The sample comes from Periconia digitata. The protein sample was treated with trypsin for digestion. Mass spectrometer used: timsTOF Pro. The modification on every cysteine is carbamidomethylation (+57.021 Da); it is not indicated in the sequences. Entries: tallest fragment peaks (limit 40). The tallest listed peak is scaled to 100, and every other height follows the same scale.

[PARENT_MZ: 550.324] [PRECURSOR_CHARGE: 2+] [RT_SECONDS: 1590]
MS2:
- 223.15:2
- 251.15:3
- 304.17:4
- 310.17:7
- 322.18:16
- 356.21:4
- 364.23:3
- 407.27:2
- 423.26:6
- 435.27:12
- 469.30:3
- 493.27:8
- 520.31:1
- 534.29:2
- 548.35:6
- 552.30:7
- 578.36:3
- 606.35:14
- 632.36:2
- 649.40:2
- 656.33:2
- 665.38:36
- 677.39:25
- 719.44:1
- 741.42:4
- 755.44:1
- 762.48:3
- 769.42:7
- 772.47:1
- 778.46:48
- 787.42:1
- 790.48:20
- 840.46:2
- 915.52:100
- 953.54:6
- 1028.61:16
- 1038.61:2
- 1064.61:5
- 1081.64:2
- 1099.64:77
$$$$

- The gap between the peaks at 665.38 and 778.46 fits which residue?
  Observed 113.08, residue mass 113.08, matched to leucine or isoleucine (L/I).

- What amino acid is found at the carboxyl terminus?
  K, lysine.

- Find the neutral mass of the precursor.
  Evaluating 2 × (m/z − 1.00728) gives 1098.633 Da.

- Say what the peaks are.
  y2+ +YK	310.17
y3+ +L	423.26
y4+ +E	552.30
y5+ +I	665.38
y6+ +I	778.46
y7+ +H	915.52
y8+ +L	1028.61
b3+ +ALH	322.18
b4+ +I	435.27
b5+ +I	548.35
b6+ +E	677.39
b7+ +L	790.48
b8+ +Y	953.54
y4-H2O+	534.29
b3-H2O+	304.17
b7-H2O+	772.47
a4+	407.27
a6+	649.40
a7+	762.48
p+	1099.64
LH-CO internal	223.15
LH internal	251.15
IIE internal	356.21
LHI internal	364.23
IIEL internal	469.30
HIIE internal	493.27

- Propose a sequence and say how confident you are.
  ALHIIELYK
Est. probability: 0.99

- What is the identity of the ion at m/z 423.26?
  m/z 423.26 is assigned as y3+, that is, the last 3 residues (LYK), charge 1+.

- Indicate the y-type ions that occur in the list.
  y2, y3, y4, y5, y6, y7 and y8.

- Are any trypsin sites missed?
  There are none.